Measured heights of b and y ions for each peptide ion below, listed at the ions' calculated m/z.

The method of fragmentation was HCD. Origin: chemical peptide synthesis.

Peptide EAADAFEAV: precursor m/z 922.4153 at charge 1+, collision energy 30
189.123 129 y2
201.087 532 b2
272.124 387 b3
387.151 999 b4
458.188 999 b5
605.257 580 b6
734.299 322 b7

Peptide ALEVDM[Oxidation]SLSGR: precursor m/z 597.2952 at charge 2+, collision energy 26
175.119 120 y1
185.128 749 b2
232.140 170 y2
314.171 599 b3
319.172 290 y3
391.179 60 y7++
413.239 130 b4
432.257 110 y4
440.713 90 y8++
505.235 380 y9++
519.289 240 y5
528.266 60 b5
561.777 160 y10++
666.324 210 y6
675.302 40 b6
781.351 999 y7
875.418 50 b8
880.419 779 y8
962.450 60 b9
1009.462 799 y9

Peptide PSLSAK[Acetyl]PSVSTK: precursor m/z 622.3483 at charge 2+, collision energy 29
147.113 40 y1
185.092 370 b2
248.160 60 y2
298.176 150 b3
335.193 150 y3
385.208 110 b4
394.729 20 y7++
430.248 30 y8++
434.261 30 y4
456.245 60 b5
473.764 50 y9++
521.293 50 y5
530.306 70 y10++
573.822 20 y11++
618.346 999 y6
626.351 190 b6
788.451 300 y7
859.488 360 y8
909.504 30 b9
946.520 789 y9
1059.604 340 y10
1146.636 370 y11